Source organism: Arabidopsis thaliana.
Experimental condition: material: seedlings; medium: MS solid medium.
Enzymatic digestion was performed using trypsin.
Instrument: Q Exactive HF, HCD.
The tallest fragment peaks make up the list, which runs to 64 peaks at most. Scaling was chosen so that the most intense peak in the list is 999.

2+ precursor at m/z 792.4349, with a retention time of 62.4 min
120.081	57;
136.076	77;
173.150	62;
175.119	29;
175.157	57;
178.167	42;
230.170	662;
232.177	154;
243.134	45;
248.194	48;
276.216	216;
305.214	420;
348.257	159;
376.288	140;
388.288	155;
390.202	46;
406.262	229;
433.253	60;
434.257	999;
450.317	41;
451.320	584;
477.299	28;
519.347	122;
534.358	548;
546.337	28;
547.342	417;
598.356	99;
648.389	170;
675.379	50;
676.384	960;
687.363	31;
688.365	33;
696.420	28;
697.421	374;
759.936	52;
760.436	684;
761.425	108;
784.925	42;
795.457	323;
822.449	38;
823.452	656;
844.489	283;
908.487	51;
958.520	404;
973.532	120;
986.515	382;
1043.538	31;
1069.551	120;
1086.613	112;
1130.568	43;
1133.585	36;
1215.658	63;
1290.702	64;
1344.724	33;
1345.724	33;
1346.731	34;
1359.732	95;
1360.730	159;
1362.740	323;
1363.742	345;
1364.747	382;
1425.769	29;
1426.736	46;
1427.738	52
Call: [TMTpro]-ELEFYM[Oxidation]K[TMTpro]
How sure: 0.99
Chemical formula: C61[13C]14H116N10[15N]4O20S
Error: -0.6 ppm
Matched intensity: 68%
Residues whose order the peaks leave open: none
What each peak is: imm(F) = 120.081 | imm(Y) = 136.076 | internal LE = 243.134 | intact tag = 305.214 | internal LEF = 390.202 | a1 = 406.262 | b1 = 434.257 | y1 = 451.320 | a2 = 519.347 | y2-CH4SO = 534.358 | b2 = 547.342 | y2 = 598.356 | a3 = 648.389 | b3 = 676.384 | y3-CH4SO = 697.421 | prec-CH4SO++ = 760.436 | y3 = 761.425 | a4 = 795.457 | b4 = 823.452 | y4-CH4SO = 844.489 | y4 = 908.487 | a5 = 958.520 | y5-CH4SO = 973.532 | b5 = 986.515 | b6-CH4SO = 1069.551 | y6-CH4SO = 1086.613 | y6-NH3 = 1133.585